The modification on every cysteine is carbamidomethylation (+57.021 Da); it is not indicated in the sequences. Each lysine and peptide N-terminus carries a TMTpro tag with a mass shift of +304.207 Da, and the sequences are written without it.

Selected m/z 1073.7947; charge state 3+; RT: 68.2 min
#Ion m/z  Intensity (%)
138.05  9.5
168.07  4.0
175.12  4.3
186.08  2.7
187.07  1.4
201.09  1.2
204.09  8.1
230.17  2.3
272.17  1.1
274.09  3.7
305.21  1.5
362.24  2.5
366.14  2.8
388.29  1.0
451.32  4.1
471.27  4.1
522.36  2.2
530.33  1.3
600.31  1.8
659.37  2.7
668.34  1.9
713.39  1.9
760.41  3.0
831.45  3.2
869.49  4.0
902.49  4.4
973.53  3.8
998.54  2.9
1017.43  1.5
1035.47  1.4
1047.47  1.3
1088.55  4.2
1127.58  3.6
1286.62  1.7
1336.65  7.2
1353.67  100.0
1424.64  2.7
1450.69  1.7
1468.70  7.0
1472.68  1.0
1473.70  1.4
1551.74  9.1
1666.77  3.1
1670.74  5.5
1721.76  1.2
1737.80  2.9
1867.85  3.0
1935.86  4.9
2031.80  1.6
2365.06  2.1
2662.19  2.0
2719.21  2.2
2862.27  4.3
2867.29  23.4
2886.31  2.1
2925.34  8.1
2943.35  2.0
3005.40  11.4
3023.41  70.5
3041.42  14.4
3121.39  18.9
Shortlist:
#1 GPAETAAADS(+79.97)EADT(+79.97)DPEEERIEAGPAR [99%]
Calculated mass: 3218.3614 Da
Precursor error: +0.3 ppm
Share of listed intensity explained: 46%
Stretches of unproven order: P2-A3, S10-T14, P16-E17, A23-A26
Ion assignments: 175.12 is y1 | 471.27 is y5 | 600.31 is y6 | 713.39 is y7 | 869.49 is y8 | 998.54 is y9 | 1127.58 is y10 | 1353.67 is y12 | 1468.70 is y13 | 362.24 is b1 | 530.33 is b3 | 659.37 is b4 | 760.41 is b5 | 831.45 is b6 | 902.49 is b7 | 973.53 is b8 | 1088.55 is b9 | 1336.65 is y12-NH3 | 668.34 is y12-H2O++ | 1450.69 is y13-H2O | 1551.74 is y14-H3PO4 | 1666.77 is y15-H3PO4 | 1737.80 is y16-H3PO4 | 1017.43 is y18-H3PO4++ | 1286.62 is b11-H3PO4 | 1472.68 is b13-H3PO4 | 187.07 is AD internal | 201.09 is AE internal | 305.21 is whole tag | 1473.70 is b13-H3PO4 13C

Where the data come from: Derived from Rattus norvegicus. Experimental condition: material: hippocampus; time: young adult (8 weeks old at start); extract: phosphopeptide enrichment; tmt mix: ethanol gavage and water gavage rats; fraction: 3. The protease here was trypsin. Instrument = Q Exactive HF.